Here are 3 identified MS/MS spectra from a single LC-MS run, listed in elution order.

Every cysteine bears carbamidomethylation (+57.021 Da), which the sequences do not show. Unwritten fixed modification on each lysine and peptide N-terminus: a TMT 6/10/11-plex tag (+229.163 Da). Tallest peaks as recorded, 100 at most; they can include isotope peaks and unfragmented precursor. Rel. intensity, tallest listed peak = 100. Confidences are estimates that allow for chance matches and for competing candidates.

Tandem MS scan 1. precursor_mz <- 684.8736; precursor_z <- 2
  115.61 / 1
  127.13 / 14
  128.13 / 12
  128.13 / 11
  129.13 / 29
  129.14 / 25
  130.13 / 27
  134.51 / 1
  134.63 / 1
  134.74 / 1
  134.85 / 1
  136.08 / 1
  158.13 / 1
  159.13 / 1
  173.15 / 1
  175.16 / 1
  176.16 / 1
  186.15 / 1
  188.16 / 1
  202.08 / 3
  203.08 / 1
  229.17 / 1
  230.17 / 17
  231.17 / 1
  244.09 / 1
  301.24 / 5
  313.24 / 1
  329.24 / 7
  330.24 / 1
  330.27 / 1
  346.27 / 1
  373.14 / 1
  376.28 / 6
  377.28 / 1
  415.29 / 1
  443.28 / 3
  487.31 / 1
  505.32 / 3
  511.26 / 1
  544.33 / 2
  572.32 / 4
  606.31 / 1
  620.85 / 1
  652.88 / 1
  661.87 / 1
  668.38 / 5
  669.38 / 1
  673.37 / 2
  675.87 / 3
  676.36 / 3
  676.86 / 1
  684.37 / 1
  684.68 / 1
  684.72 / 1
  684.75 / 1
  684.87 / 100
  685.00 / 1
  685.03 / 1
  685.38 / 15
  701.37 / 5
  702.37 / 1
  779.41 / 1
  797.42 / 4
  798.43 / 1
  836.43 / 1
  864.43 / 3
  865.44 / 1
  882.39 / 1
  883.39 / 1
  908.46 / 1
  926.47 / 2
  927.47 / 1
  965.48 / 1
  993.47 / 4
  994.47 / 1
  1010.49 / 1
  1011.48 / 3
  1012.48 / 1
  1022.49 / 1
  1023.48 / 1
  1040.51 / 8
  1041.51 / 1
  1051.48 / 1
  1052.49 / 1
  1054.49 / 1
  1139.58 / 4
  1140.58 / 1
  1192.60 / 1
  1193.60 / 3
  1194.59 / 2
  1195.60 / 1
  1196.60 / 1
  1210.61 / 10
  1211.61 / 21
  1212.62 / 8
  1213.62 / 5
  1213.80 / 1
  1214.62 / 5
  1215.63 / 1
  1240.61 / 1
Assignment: VNEEYEK
ID confidence: 99%
PTMs: only the fixed ones
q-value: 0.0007
Stretches of unproven order: none
Peak annotations: y1 at 376.28, y2 at 505.32, y3 at 668.38, y4 at 797.42, y5 at 926.47, y6 at 1040.51, b1 at 329.24, b2 at 443.28, b3 at 572.32, b4 at 701.37, b5 at 864.43, b6 at 993.47, y2-H2O at 487.31, y4-H2O at 779.41, y5-H2O at 908.46, y6-H2O at 1022.49, y6-NH3 at 1023.48, a1 at 301.24, a2 at 415.29, a3 at 544.33, a4 at 673.37, a5 at 836.43, a6 at 965.48, precursor-H2O++ at 675.87, precursor-NH3++ at 676.36, precursor++ at 684.87, NE internal at 244.09, NEE internal at 373.14, Y immonium at 136.08, whole tag at 230.17, reporter at 127.13, reporter at 128.13, reporter at 128.13, reporter at 129.13, reporter at 129.14, reporter at 130.13, whole tag 13C at 231.17, b1 13C at 330.24, y1 13C at 377.28, y3 13C at 669.38, precursor-NH3++ 13C at 676.86, precursor++ 13C at 685.38, b4 13C at 702.37, y4 13C at 798.43, b5 13C at 865.44, y5 13C at 927.47, b6 13C at 994.47, y6 13C at 1041.51

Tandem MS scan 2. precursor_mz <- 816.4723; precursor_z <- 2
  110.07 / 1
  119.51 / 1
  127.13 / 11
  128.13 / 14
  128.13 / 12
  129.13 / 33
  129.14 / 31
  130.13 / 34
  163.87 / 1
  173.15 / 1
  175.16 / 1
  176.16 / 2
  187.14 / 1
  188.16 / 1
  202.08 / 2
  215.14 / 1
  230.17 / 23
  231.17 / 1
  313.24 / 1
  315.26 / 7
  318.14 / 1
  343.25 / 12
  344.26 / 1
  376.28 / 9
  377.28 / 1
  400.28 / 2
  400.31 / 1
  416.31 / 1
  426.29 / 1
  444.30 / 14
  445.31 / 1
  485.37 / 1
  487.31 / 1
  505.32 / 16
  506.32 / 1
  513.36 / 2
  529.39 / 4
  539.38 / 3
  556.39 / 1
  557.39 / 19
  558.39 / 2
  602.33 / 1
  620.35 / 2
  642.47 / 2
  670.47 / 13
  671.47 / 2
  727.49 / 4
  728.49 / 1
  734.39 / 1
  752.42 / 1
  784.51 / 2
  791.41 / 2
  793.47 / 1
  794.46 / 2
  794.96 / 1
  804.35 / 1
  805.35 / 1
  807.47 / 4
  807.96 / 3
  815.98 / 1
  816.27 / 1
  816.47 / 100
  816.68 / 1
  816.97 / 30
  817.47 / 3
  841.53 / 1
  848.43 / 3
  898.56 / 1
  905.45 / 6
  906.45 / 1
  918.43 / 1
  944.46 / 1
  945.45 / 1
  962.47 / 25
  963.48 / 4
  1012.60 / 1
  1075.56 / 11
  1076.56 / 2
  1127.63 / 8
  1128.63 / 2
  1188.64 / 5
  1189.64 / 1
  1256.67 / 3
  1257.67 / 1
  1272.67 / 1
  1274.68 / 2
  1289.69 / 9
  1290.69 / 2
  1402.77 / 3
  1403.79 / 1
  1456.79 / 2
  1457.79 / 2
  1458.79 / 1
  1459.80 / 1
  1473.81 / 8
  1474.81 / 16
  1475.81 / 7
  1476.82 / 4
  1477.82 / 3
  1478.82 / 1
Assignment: LTLIGGGGNDEK
ID confidence: 99%
PTMs: only the fixed ones
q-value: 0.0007
Stretches of unproven order: none
Peak annotations: y1 at 376.28, y2 at 505.32, y3 at 620.35, y4 at 734.39, y5 at 791.41, y6 at 848.43, y7 at 905.45, y8 at 962.47, y9 at 1075.56, y10 at 1188.64, y11 at 1289.69, b1 at 343.25, b2 at 444.30, b3 at 557.39, b4 at 670.47, b5 at 727.49, b6 at 784.51, b7 at 841.53, b8 at 898.56, b9 at 1012.60, b10 at 1127.63, b11 at 1256.67, y2-H2O at 487.31, y3-H2O at 602.33, y8-H2O at 944.46, y8-NH3 at 945.45, y11-NH3 at 1272.67, b2-H2O at 426.29, b3-H2O at 539.38, a1 at 315.26, a2 at 416.31, a3 at 529.39, a4 at 642.47, precursor-H2O++ at 807.47, precursor++ at 816.47, TL-CO internal at 187.14, TL internal at 215.14, whole tag at 230.17, reporter at 127.13, reporter at 128.13, reporter at 128.13, reporter at 129.13, reporter at 129.14, reporter at 130.13, whole tag 13C at 231.17, b1 13C at 344.26, y1 13C at 377.28, b2 13C at 445.31, y2 13C at 506.32, b3 13C at 558.39, b4 13C at 671.47, b5 13C at 728.49, precursor-H2O++ 13C at 807.96, precursor++ 13C at 816.97, precursor++ 13C2 at 817.47, y7 13C at 906.45, y8 13C at 963.48, y9 13C at 1076.56, b10 13C at 1128.63, y10 13C at 1189.64, b11 13C at 1257.67, y11 13C at 1290.69

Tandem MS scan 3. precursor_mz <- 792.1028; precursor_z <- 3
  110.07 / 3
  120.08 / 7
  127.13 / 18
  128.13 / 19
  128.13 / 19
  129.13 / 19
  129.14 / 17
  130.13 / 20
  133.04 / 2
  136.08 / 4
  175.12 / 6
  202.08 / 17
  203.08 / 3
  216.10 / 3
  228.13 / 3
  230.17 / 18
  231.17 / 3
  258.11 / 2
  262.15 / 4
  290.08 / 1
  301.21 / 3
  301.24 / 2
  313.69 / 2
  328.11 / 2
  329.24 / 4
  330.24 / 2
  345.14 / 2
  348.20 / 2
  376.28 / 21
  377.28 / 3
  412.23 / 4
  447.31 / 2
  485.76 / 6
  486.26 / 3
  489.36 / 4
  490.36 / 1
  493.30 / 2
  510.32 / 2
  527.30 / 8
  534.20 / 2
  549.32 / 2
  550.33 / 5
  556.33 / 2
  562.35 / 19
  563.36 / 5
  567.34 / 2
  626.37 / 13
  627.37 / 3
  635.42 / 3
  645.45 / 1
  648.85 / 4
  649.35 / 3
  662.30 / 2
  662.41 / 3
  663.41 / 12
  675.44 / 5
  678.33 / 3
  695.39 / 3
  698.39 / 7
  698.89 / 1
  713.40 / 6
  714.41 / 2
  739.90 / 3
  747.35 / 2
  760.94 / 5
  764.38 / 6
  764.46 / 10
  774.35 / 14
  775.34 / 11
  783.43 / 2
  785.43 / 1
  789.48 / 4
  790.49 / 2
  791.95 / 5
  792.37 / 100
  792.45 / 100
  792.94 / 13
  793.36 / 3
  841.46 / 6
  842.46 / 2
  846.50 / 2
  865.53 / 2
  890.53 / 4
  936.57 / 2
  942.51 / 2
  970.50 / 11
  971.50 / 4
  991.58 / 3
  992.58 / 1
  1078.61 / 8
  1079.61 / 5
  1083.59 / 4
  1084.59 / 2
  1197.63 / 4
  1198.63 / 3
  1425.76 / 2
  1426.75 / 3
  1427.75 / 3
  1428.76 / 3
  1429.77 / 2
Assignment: APEVSQELNVSTTNLWK
ID confidence: 99%
PTMs: only the fixed ones
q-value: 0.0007
Stretches of unproven order: P2-E3
Peak annotations: y1 at 376.28, y2 at 562.35, y3 at 675.44, y4 at 789.48, y5 at 890.53, y6 at 991.58, y7 at 1078.61, b1 at 301.21, b3 at 527.30, b4 at 626.37, b5 at 713.40, b6 at 841.46, b7 at 970.50, b8 at 1083.59, b9 at 1197.63, b5-H2O at 695.39, a7 at 942.51, SQE internal at 345.14, whole tag at 230.17, reporter at 127.13, reporter at 128.13, reporter at 128.13, reporter at 129.13, reporter at 129.14, reporter at 130.13, whole tag 13C at 231.17, y1 13C at 377.28, y2 13C at 563.36, b4 13C at 627.37, b5 13C at 714.41, y4 13C at 790.49, b6 13C at 842.46, b7 13C at 971.50, y6 13C at 992.58, y7 13C at 1079.61, b8 13C at 1084.59, b9 13C at 1198.63

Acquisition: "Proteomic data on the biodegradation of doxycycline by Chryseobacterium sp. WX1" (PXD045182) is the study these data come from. In terms of species, the sample is from Chryseobacterium sp. P567. Experimental condition: strain: WX1; material: cells; time: 24 h; medium: doxycycline degradation medium. Digested with trypsin. Recorded with HCD fragmentation (instrument: Orbitrap Exploris 480).